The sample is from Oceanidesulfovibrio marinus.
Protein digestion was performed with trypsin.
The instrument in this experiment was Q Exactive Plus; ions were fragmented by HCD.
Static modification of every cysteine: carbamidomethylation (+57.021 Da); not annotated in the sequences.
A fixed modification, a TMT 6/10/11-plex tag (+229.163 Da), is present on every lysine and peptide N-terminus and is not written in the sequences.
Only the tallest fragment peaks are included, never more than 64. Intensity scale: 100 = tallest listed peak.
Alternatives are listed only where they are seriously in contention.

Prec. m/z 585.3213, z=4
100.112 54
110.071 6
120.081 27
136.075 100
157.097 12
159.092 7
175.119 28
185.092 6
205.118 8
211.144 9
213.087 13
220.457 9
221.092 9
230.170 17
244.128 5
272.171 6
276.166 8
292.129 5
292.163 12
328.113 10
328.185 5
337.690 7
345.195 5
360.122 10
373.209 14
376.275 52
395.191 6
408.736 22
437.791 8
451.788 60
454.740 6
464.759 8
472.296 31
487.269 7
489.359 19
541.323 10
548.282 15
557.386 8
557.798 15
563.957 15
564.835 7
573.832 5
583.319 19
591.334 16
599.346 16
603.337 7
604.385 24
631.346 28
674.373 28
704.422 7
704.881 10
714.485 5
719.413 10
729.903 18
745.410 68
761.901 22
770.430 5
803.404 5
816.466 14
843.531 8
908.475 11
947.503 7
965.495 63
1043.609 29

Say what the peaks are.
376.275 y1 +K; 489.359 y2 +I; 604.385 y3 +D; 719.413 y4 +D; 816.466 y5 +P; 408.736 y5^2; 345.195 b1 +D; 451.788 b4^2 +LSK; 573.832 b6^2 +PM(+15.99); 631.346 b7^2 +D; 704.881 b8^2 +F; 761.901 b9^2 +N; 328.113 int(PDD); 360.122 int(PM(+15.99)D); 120.081 immonium F; 230.170 intact tag

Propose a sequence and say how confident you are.
1. DLSKPM(+15.99)DFNPDDIK, probability 99%
Likely co-fragmented peptide: EMLAAYGVS, 2+, precursor 585.31. Ions: 205.118 y2; 603.337 b3; 674.373 b4; 745.410 b5; 908.475 b6; 965.495 b7